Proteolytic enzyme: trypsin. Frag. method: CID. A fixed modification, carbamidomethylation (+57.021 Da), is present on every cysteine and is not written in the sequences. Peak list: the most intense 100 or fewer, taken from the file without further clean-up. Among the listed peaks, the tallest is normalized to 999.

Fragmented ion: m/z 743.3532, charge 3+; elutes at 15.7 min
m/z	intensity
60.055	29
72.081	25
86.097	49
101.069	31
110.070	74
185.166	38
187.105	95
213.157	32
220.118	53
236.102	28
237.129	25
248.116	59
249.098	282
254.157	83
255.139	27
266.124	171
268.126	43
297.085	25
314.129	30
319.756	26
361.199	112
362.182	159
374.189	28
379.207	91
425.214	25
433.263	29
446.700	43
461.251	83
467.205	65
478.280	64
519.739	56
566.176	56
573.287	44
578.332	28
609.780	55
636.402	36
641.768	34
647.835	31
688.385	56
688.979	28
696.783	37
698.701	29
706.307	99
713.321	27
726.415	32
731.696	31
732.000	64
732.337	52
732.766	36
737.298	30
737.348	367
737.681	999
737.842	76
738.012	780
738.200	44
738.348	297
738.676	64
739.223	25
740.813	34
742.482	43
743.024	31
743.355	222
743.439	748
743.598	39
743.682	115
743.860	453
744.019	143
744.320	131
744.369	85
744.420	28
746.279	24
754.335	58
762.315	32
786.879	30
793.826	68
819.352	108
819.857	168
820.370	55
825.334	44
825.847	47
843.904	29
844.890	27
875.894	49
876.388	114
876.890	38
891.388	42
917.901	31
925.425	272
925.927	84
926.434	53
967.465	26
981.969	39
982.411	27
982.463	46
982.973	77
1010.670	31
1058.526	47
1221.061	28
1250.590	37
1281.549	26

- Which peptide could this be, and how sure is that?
  QHIVLNNQQDFHDDVSYR
Confidence: 0.99
Alternatives: none in contention

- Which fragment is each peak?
  72.081 is imm. V, 86.097 is imm. L/I, 101.069 is a1, 110.070 is imm. H, 187.105 is internal VS, 248.116 is b2-H2O, 249.098 is b2-NH3, 266.124 is b2, 361.199 is b3-H2O, 362.182 is b3-NH3, 379.207 is b3, 425.214 is y3, 461.251 is b4-NH3, 478.280 is b4, 519.739 is y8++, 688.385 is b6-NH3, 696.783 is y11-NH3++, 737.298 is y6-NH3, 737.348 is precursor-H2O+++, 737.681 is precursor-NH3+++, 738.012 is precursor-NH3+++ M+1, 738.348 is precursor-NH3+++ M+2, 738.676 is precursor-NH3+++ M+3, 743.355 is precursor+++, 754.335 is y6, 819.352 is y13++, 819.857 is y13++ M+1, 875.894 is y14++, 891.388 is y7, 925.425 is y15++, 925.927 is y15++ M+1, 926.434 is y15++ M+2, 981.969 is y16++, 982.463 is y16++ M+1, 982.973 is y16++ M+2, 1058.526 is b9-NH3, 1281.549 is y10

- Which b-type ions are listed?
  b2, b3 and b4.